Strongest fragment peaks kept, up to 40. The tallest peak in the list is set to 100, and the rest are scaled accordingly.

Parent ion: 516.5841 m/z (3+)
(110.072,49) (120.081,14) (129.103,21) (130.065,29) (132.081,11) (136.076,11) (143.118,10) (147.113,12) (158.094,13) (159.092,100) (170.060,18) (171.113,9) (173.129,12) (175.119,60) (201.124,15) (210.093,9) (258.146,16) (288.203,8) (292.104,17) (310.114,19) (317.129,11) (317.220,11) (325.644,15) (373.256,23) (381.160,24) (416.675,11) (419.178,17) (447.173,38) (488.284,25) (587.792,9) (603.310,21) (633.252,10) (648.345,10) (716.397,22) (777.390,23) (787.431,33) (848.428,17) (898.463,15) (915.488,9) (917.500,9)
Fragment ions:
| m/z | ion |
|---|---|
| 159.09 | imm. W |
| 175.12 | y1 |
| 110.07 | imm. H |
| 447.17 | b4 |
| 787.43 | y7 |
| 488.28 | y4 |
| 381.16 | b6 2+ |
| 373.26 | y3 |
| 716.40 | y6 |
| 603.31 | y5 |
| 310.11 | b3 |
| 292.10 | b3-H2O |
| 419.18 | a4 |
| 898.46 | y8-NH3 |
| 158.09 | y1-NH3 |
| 416.68 | b7 2+ |
| 317.13 | b5 2+ |
| 633.25 | b5 |
| 915.49 | y8 |
Proposed peptide: HGDHWQALDDVVR
Certainty: 99%
Other possibilities: nothing close
Modifications: none | Molecular formula: C67H98N22O21 | Monoisotopic mass: 1546.7277 Da | Cleavages seen: 9 of 12 | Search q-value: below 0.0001 | Neutral mass: 1546.730 Da

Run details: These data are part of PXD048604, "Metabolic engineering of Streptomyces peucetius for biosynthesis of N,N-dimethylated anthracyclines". Sample from Streptomyces peucetius subsp. caesius. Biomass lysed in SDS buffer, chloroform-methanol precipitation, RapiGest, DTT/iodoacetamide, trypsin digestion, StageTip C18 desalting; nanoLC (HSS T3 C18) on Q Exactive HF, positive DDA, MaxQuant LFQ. Digestion: trypsin. The mass spectrometer used was Q Exactive HF, with HCD as the fragmentation method.